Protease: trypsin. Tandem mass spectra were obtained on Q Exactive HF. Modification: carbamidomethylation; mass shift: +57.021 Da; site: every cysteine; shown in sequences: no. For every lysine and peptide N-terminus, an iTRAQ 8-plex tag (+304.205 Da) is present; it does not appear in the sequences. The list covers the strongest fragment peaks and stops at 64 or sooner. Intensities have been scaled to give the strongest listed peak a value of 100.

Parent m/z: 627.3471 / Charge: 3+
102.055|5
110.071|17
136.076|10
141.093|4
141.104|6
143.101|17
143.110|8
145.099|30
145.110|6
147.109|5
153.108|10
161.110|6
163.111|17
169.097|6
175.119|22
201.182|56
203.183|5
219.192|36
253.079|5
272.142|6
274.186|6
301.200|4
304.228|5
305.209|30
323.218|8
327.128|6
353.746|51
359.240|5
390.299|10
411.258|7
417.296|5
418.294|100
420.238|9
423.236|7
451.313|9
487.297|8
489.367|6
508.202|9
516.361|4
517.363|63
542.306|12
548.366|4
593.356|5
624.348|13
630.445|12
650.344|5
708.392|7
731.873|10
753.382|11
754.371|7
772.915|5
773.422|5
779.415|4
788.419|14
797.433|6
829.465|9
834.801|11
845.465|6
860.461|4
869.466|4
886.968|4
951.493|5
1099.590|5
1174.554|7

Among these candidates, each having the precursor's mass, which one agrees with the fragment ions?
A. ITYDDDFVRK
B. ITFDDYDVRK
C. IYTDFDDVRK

C.

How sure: 0.95
Explained peaks: 136.076 imm Y, 305.209 whole tag, 353.746 y3++, 390.299 a1, 411.258 y4++, 418.294 b1, 451.313 y1, 542.306 y6++, 650.344 y8++, 731.873 y9++, 779.415 b4-H2O, 797.433 b4, 1174.554 b7